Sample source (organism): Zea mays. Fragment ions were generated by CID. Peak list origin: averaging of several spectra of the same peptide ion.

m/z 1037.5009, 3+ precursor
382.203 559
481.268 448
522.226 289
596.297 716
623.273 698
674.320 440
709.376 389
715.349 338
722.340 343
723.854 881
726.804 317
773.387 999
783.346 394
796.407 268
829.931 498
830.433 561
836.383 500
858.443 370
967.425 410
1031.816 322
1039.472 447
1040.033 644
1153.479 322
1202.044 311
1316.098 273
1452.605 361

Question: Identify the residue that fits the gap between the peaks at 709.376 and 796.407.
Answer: Between the peaks lies a gap of 87.031, matching serine (S), for which the residue mass is 87.032.

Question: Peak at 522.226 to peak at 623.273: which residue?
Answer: The spacing of 101.047 matches threonine (T), whose residue mass is 101.048.

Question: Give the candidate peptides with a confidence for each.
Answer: PVNAVDISPTHDTVVLGGGQDAMNVTMTDR 99%

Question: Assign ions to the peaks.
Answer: 522.226 is y4; 623.273 is y5; 722.340 is y6; 836.383 is y7; 967.425 is y8; 1153.479 is y10; 1452.605 is y14; 726.804 is y14 2+; 783.346 is y15 2+; 382.203 is b4; 481.268 is b5; 596.297 is b6; 709.376 is b7; 796.407 is b8; 674.320 is b13 2+; 723.854 is b14 2+; 773.387 is b15 2+; 829.931 is b16 2+; 858.443 is b17 2+; 715.349 is b14-NH3 2+; 1031.816 is precursor-NH3 3+; 830.433 is b16 2+ isotope

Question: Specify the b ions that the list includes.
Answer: b4, b5, b6, b7, b8, b13, b14, b15, b16 and b17.

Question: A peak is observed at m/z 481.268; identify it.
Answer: The signal at m/z 481.268 corresponds to b5, namely the first 5 residues (PVNAV), charge 1+.

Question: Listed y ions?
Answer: y4, y5, y6, y7, y8, y10, y14 and y15.

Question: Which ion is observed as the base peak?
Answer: The peak at m/z 773.387 is assigned to b15 2+, which represents the first 15 residues (PVNAVDISPTHDTVV), charge 2+.